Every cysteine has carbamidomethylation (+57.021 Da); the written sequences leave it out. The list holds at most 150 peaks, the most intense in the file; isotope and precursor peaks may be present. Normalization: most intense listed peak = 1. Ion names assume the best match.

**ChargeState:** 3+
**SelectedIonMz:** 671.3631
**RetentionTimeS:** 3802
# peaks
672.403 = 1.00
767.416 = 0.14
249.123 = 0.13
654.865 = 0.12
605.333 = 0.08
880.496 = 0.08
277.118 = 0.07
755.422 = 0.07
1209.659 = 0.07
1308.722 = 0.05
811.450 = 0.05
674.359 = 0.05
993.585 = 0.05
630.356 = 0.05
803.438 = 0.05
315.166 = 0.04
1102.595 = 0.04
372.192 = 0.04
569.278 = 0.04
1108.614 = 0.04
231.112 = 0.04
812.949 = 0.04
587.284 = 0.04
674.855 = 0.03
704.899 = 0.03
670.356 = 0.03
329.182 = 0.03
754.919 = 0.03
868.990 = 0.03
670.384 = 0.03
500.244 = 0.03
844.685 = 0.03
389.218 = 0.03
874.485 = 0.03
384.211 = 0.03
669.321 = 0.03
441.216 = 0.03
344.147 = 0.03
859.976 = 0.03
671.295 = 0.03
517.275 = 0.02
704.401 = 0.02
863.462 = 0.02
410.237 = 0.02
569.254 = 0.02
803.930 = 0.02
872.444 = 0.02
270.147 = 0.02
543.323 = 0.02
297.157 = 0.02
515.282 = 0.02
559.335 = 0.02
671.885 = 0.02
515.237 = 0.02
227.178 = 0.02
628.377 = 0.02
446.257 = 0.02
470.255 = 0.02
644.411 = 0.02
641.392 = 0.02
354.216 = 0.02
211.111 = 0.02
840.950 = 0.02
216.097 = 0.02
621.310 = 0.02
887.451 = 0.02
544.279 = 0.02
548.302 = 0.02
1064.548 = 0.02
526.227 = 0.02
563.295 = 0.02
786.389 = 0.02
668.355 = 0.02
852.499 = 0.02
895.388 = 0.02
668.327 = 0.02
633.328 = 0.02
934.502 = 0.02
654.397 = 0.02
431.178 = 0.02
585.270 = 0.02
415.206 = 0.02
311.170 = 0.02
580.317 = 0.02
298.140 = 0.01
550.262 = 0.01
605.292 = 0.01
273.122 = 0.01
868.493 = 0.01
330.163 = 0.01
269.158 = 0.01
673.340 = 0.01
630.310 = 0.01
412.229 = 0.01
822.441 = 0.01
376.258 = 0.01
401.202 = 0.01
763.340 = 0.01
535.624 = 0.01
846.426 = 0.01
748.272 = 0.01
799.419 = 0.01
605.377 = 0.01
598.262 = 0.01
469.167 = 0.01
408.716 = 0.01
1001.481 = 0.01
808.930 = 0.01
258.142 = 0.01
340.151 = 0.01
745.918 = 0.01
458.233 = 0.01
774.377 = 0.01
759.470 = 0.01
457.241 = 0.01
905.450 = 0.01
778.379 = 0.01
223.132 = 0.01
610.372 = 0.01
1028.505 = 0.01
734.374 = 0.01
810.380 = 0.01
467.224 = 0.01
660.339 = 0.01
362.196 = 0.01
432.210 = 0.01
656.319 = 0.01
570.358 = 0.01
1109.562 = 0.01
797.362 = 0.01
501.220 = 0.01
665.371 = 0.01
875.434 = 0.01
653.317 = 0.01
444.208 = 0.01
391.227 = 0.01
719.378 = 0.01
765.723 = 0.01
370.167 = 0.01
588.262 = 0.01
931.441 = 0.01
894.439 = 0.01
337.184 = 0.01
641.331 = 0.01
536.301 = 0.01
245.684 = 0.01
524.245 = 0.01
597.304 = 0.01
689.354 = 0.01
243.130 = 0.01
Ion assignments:
389.22  y3 +NQK
517.28  y4 +Q
630.36  y5 +L
767.42  y6 +H
384.21  y6^2+
880.50  y7 +I
993.59  y8 +I
1108.61  y9 +D
1209.66  y10 +T
605.33  y10^2+
1308.72  y11 +V
654.87  y11^2+
704.40  y12^2+ +V
754.92  y13^2+ +T
868.49  y15^2+ +LN
277.12  b2 +EF
605.29  b5 +LNT
803.44  b7 +VV
258.14  y2-NH3
500.24  y4-NH3
863.46  y7-NH3
745.92  y13-H2O^2+
859.98  y15-NH3^2+
372.19  b3-H2O
587.28  b5-H2O
588.26  b5-NH3
786.39  b7-NH3
887.45  b8-NH3
1001.48  b9-H2O
803.93  b14-NH3^2+
249.12  a2
665.37  p-H2O^3+
216.10  internal NT
297.16  internal NTV-H2O
311.17  internal LNT-H2O
315.17  internal NTV
329.18  internal LNT
704.90  y12^2+ 13C
868.99  y15^2+ 13C
Sequence: EFLNTVVTDIIHLQNQK [99%]
PTMs: none; Calculated mass: 2011.0738 Da; Mass error: -3.2 ppm; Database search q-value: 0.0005; Observed mass: 2011.067 Da

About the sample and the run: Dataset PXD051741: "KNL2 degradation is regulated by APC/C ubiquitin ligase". organism=Arabidopsis thaliana. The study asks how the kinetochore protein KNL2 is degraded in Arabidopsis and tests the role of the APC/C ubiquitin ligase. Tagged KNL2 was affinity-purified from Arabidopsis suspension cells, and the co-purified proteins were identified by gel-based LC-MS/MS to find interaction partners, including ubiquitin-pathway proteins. The sample: extract: IgG bead affinity purification, in-gel tryptic digest. The proteins had been digested by trypsin. Data acquired on maXis.